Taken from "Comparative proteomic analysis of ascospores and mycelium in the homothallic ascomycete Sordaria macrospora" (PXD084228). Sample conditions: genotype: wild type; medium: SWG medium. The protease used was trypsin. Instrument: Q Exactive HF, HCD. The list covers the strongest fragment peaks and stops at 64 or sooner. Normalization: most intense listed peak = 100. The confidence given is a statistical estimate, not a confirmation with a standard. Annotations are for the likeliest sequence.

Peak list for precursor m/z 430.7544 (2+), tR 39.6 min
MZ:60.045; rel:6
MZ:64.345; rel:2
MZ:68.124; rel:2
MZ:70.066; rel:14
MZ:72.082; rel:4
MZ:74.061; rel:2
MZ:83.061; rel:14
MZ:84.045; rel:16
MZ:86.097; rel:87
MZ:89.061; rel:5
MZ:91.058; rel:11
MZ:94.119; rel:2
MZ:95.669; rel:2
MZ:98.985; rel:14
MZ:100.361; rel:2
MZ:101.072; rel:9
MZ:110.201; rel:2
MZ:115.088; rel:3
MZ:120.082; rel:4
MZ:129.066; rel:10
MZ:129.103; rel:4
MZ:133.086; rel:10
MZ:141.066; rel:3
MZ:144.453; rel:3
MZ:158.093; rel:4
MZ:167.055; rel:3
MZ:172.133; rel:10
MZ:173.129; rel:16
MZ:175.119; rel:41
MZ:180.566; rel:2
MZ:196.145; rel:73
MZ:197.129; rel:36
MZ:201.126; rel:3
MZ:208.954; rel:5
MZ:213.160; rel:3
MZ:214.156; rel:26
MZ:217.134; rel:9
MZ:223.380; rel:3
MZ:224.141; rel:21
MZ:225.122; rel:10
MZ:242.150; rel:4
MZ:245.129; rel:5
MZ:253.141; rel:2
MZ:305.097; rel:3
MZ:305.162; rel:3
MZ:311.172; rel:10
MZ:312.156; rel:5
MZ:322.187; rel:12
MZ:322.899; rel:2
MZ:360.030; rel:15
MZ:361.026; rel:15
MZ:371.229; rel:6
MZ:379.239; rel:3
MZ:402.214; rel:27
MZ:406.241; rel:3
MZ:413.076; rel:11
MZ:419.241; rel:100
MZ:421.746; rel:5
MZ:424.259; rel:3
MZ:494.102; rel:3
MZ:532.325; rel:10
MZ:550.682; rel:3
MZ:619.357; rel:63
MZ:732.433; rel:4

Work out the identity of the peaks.
175.119 → y1 +R
322.187 → y2 +F
419.241 → y3 +P
532.325 → y4 +L
619.357 → y5 +S
242.150 → b2 +QL
158.093 → y1-NH3
305.162 → y2-NH3
402.214 → y3-NH3
224.141 → b2-H2O
225.122 → b2-NH3
311.172 → b3-H2O
312.156 → b3-NH3
424.259 → b4-H2O
101.072 → a1
214.156 → a2
421.746 → p-H2O(2+)
173.129 → internal LS-CO
201.126 → internal LS
217.134 → internal PF-CO
245.129 → internal PF
60.045 → Imm-S
70.066 → Imm-P
84.045 → Imm-Q-NH3
86.097 → Imm-L/I
120.082 → Imm-F

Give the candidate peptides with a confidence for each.
  QLSLPFR | 99%

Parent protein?
HIG1 domain-containing protein (SMACR_05739, A0A8S8ZJX9), residues 47 to 53.